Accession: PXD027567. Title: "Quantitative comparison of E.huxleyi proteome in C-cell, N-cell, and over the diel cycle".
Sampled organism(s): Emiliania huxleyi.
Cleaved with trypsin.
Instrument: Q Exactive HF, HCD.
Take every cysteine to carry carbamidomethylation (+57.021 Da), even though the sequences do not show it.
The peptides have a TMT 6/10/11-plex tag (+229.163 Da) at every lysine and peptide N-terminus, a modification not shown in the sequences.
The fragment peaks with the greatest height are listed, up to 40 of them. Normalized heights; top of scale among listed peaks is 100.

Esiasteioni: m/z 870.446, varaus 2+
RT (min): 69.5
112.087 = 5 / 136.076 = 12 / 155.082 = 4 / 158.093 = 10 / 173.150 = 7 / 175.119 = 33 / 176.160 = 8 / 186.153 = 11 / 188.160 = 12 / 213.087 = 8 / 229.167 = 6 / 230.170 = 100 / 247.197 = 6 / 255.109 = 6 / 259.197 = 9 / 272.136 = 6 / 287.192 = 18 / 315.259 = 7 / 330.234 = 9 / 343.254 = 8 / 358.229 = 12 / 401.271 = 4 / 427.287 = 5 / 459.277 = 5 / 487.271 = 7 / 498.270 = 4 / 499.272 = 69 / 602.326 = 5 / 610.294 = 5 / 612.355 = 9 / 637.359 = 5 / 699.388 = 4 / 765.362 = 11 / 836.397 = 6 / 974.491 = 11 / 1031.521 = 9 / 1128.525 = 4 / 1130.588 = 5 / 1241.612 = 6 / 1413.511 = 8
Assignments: y1 175.119; y5 610.294; y11 1128.525; y12 1241.612; b1 287.192; b3 499.272; b4 612.355; b5 699.388; b8 974.491; b9 1031.521; b10 1130.588; y1-NH3 158.093; y2-NH3 272.136; y8-NH3 836.397; a1 259.197; int(PD) 213.087; immonium R-NH3 112.087; immonium Y 136.076; cleaved tag 230.170
Rank 1: GPDISTSSGVYGTNR
Probability: 99%
Mods: only the fixed ones | Monoisotopic mass: 1738.8689 Da | Share of listed intensity explained: 69% | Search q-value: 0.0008 | Protein's organism: Emiliania huxleyi | Observed mass: 1738.877 Da | Residues the ladder does not order: P2-D3, T6-S8, Y11-N14